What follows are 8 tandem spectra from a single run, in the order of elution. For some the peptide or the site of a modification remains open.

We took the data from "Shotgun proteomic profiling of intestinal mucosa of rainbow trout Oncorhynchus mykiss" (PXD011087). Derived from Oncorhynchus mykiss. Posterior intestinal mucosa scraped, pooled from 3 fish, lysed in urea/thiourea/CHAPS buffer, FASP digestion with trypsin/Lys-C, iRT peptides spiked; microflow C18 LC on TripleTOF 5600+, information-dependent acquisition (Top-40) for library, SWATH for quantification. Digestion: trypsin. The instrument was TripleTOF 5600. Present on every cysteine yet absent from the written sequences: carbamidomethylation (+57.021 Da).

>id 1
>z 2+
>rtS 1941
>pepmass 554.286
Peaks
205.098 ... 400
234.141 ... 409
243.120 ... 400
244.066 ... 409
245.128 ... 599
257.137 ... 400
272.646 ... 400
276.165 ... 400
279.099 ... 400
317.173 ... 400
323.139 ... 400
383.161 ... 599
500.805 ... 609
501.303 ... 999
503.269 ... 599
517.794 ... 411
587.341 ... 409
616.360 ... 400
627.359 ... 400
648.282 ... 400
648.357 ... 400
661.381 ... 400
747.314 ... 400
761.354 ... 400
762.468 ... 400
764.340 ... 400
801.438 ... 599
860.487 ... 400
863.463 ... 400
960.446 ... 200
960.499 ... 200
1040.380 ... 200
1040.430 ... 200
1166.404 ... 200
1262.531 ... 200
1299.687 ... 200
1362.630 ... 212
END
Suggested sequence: FPSQSVEVSK (leaning, 75%)
Neutral mass: 1106.557 Da
Interpreted peaks:
234.141: y2 +SK
648.357: y6
960.499: y9 +PSQ
245.128: b2 +FP

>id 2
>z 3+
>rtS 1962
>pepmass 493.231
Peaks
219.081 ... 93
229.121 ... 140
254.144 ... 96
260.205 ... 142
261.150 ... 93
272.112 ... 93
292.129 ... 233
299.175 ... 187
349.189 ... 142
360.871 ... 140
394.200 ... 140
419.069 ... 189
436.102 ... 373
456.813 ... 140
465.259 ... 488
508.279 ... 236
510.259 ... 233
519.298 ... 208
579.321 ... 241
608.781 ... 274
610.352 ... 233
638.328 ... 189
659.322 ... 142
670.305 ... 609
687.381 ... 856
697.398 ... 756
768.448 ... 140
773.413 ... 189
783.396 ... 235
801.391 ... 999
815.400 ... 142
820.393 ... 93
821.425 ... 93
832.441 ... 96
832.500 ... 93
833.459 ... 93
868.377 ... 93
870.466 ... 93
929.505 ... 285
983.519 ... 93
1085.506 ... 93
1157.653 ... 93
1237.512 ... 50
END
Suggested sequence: CCDLPATRDELK (fairly confident, 85%)
Monoisotopic mass: 1476.6701 Da
Matched intensity: 17%
Bonds covered: 5 of 11
Neutral mass: 1476.671 Da
Interpreted peaks:
832.441: y7
929.505: y8 +P
465.259: y8^2
579.321: y10^2 +DL
659.322: y11^2 +C
436.102: b3 +CCD

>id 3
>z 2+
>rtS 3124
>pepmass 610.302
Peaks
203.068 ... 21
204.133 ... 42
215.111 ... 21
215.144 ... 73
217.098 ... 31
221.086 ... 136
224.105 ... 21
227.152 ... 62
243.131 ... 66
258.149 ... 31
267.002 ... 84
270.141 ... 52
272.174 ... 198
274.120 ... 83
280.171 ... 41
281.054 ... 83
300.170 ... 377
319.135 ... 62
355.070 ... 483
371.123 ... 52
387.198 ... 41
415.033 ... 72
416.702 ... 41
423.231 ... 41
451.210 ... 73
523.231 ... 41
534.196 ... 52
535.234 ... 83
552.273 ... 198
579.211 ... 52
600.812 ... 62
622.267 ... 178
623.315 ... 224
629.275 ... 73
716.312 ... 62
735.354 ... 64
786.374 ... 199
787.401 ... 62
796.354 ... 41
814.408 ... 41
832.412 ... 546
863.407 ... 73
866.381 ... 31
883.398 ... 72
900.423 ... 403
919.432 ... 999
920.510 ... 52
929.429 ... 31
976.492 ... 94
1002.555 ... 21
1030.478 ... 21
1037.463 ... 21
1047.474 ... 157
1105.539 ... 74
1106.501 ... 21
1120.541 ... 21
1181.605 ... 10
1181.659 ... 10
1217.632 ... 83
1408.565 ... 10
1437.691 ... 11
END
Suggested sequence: no confident match
Neutral mass: 1218.589 Da

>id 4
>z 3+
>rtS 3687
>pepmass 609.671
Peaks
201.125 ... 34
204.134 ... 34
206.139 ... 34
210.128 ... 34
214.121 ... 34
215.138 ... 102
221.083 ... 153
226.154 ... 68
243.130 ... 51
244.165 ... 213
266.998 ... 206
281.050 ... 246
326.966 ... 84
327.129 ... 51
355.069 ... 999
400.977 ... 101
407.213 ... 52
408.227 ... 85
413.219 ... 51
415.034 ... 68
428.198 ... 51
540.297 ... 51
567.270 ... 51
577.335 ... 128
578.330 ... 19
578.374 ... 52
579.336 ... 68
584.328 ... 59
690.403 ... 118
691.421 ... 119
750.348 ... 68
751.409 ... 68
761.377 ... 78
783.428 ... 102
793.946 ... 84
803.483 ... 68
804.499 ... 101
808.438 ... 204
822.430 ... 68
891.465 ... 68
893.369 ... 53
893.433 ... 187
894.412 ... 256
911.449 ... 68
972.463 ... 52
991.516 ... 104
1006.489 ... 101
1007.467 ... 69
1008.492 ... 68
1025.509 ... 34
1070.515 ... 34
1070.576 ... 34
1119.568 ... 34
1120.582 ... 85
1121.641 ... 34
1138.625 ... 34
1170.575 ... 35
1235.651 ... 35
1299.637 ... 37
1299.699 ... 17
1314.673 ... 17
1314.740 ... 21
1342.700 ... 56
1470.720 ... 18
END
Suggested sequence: none found
Neutral mass: 1825.991 Da

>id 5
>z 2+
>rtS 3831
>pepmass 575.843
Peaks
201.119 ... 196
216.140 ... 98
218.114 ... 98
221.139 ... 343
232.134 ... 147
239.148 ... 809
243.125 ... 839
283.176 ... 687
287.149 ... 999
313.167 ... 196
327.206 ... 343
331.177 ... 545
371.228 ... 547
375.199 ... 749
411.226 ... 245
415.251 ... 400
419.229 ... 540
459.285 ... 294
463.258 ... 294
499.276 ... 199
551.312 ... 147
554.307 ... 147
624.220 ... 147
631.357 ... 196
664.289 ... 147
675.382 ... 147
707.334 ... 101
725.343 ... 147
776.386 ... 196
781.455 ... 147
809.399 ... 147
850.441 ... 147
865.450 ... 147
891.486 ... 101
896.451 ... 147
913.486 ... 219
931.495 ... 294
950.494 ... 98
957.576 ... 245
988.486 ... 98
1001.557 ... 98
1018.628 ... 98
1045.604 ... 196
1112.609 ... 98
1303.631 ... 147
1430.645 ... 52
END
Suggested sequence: no confident match
Neutral mass: 1149.671 Da

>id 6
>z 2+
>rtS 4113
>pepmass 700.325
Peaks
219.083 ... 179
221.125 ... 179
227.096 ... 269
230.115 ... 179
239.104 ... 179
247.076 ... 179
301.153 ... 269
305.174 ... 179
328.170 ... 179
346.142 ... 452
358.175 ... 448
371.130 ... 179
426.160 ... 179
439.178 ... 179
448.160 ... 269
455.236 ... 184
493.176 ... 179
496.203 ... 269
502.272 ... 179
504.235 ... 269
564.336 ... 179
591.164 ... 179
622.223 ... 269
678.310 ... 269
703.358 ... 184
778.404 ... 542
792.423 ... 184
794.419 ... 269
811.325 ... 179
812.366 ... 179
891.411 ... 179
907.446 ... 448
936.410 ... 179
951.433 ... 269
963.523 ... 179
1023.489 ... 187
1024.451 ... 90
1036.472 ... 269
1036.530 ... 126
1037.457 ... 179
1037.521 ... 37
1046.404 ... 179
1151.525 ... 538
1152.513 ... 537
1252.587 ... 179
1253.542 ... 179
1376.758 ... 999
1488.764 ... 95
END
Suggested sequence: not identified
Neutral mass: 1398.635 Da

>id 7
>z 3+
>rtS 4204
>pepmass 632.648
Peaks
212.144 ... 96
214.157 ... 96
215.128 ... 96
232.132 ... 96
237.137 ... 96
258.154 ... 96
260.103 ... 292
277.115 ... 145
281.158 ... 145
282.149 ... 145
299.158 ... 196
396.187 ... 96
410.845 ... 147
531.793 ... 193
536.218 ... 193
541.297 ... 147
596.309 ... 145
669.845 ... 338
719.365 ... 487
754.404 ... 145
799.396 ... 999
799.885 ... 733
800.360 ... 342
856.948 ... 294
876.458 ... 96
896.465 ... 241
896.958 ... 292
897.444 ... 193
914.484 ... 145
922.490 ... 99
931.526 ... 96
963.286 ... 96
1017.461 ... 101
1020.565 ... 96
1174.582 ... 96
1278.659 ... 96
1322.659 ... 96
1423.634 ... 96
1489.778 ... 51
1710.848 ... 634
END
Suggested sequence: NALCVFEMTTGMPLRR (fairly confident, 90%)
Monoisotopic mass: 1894.9216 Da
Matched intensity: 22%
Bonds covered: 4 of 15
Neutral mass: 1894.922 Da
Interpreted peaks:
931.526: y8
596.309: y10^2 +EM
669.845: y11^2 +F
799.396: y13^2 +CV
1174.582: y10-NH3
282.149: b3-NH3

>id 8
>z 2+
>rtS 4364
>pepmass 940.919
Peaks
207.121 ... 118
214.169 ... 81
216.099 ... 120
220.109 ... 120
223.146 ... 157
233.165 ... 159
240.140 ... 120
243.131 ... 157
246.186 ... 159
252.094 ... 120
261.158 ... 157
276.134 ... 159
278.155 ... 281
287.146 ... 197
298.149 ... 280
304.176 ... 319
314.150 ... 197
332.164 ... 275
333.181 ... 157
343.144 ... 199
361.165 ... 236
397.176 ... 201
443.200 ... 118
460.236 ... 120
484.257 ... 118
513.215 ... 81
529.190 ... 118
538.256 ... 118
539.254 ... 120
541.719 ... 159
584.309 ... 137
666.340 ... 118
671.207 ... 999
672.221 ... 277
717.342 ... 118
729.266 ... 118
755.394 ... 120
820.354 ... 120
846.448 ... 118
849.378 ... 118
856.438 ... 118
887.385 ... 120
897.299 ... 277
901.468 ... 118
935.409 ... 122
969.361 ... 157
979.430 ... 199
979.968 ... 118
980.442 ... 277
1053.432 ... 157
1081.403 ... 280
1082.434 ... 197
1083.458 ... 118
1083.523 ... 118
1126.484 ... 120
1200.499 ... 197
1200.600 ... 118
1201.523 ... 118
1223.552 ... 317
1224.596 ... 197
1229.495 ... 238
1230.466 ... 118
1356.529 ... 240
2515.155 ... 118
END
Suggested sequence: no reliable match
Neutral mass: 1879.823 Da